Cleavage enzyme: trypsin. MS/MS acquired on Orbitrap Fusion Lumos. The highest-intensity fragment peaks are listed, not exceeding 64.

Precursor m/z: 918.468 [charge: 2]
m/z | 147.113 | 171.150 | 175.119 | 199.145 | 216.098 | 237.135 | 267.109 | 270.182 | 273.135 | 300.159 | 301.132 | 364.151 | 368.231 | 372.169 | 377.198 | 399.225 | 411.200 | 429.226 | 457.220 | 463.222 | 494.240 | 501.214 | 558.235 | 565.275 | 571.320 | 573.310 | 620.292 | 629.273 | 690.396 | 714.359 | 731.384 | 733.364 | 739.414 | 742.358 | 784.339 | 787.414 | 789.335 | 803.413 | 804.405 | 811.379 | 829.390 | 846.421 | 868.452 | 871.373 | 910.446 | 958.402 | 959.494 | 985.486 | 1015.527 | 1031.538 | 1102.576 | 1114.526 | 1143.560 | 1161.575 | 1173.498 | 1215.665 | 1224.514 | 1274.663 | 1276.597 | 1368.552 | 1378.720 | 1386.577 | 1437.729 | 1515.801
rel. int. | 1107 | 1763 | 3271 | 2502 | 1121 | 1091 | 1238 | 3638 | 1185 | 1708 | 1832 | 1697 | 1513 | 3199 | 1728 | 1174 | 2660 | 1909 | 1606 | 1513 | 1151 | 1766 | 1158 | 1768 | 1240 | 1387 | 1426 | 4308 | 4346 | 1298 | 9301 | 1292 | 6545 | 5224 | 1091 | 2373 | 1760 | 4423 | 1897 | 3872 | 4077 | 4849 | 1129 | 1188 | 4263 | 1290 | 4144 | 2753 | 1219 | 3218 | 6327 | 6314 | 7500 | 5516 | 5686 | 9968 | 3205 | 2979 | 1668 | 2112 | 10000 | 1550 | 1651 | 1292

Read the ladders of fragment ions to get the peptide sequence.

The 2+ precursor at m/z 918.468 corresponds to a neutral mass of 1834.921 Da.

y series | from C-terminus | start H2O + H+ (19.018):
y1 175.119: +156.101 = R
y 573.310: +398.191 = an unresolved gap
y 731.384: +158.074 = maybe A + S, or G + T; order not shown
y 846.421: +115.037 = D
y 959.494: +113.073 = L/I
y 1161.575: +202.081 = maybe A + M, or T + T; order not shown
y 1274.663: +113.088 = L/I
y 1437.729: +163.066 = Y
The whole peptide (MH+) lies 398.20 above the last y ion, matching an unresolved gap

Start at 1.007 (a proton) and follow the b series from the N-terminus:
b2 199.145: +198.138 = a gap consistent with V + V
b3 270.182: +71.037 = A
b4 399.225: +129.043 = E

These steps get as far as [gap 198.138]AEYL[gap 202.081]LD[gap 158.074][gap 398.191]R, leaving the gaps open. L stands for leucine or isoleucine, which have the same mass.

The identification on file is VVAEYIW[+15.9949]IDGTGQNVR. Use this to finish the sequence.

VV accounts for the 198.138 gap (calc. 198.137).
W[+15.9949] accounts for the 202.081 gap (calc. 202.074).
GT accounts for the 158.074 gap (calc. 158.069).
GQNV accounts for the 398.191 gap (calc. 398.191).
Its calculated mass is 1834.921 Da, and the precursor gives 1834.921.

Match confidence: good
Assignments:
| m/z | ion |
|---|---|
| 171.150 | a(2) |
| 175.119 | y(1) |
| 199.145 | b(2) |
| 216.098 | int(GTG) |
| 270.182 | b(3) |
| 300.159 | int(VAE) |
| 364.151 | int(AEY) |
| 399.225 | b(4) |
| 463.222 | int(VAEY) |
| 573.310 | y(5) |
| 714.359 | y(7)-17 |
| 731.384 | y(7) |
| 829.390 | y(8)-17 |
| 846.421 | y(8) |
| 959.494 | y(9) |
| 1143.560 | y(10)-18 |
| 1161.575 | y(10) |
| 1274.663 | y(11) |
| 1437.729 | y(12) |